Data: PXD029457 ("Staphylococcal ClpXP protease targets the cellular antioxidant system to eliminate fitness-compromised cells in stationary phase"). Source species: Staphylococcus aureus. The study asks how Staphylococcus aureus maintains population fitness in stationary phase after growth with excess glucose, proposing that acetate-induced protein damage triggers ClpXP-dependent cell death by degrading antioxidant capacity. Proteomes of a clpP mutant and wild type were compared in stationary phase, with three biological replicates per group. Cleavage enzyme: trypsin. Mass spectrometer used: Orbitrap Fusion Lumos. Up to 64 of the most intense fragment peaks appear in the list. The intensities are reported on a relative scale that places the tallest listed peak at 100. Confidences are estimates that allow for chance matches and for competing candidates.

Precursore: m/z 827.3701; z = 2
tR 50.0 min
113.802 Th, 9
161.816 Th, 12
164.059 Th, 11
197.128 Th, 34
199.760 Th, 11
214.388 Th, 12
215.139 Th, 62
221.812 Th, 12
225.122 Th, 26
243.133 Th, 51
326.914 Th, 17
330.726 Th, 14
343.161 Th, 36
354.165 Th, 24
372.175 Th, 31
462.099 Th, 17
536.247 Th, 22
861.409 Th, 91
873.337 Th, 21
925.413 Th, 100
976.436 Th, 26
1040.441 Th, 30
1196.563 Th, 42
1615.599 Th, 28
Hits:
1. EIELEDPYENM[Oxidation]GAK, 90%
Modified residues: oxidation on M11 | Precursor mass error: +1.0 ppm | Matched intensity: 63% | Cleavages seen: 5 of 13 | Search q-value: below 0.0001 | Residues whose order the peaks leave open: E1-I2, L4-E5, P7-E9, N10-K14
Ions assigned:
y8	925.413
y8-CH4SO	861.409
a2	215.139
b2	243.133
b3	372.175
y9	1040.441
y9-CH4SO	976.436
b2-H2O	225.122
b3-H2O	354.165
y5	536.247